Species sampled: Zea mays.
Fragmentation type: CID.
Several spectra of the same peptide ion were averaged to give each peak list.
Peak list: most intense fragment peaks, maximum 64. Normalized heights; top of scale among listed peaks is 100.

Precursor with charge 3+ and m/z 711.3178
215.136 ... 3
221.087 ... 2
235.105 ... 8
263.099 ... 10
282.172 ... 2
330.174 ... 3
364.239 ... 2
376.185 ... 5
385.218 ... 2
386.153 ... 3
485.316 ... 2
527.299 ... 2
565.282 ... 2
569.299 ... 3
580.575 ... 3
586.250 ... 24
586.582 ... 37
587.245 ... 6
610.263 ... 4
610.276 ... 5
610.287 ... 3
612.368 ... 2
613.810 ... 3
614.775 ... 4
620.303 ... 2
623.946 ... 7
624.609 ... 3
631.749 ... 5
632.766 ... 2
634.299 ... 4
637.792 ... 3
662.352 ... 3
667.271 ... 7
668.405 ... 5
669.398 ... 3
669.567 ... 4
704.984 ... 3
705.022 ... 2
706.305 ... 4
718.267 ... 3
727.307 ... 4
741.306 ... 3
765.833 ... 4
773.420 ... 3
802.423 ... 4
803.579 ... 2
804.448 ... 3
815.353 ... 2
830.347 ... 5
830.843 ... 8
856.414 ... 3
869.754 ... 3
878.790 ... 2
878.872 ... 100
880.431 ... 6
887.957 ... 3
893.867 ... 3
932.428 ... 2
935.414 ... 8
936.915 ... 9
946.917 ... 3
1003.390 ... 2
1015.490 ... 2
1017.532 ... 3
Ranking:
#1 DFIPEDERNC[+57.0215]FVDAYNK, 90%
PTMs: carbamidomethylation on C10 | Calculated monoisotopic mass: 2130.9317 Da | Cleavages seen: 6 of 16 | Order taken from the database: D1-F2, D6-C10, F11-V12, D13-K17
Interpreted peaks: 235.105 = a(2) | 263.099 = b(2) | 376.185 = b(3) | 586.250 = y(14) 3+ | 586.582 = y(14) 3+ M+1 | 610.287 = y(5) | 623.946 = y(15) 3+ | 741.306 = PEDERN internal | 765.833 = y(12) 2+ | 830.347 = y(13) 2+ | 830.843 = y(13) 2+ M+1 | 856.414 = y(7) | 878.872 = y(14) 2+ | 935.414 = y(15) 2+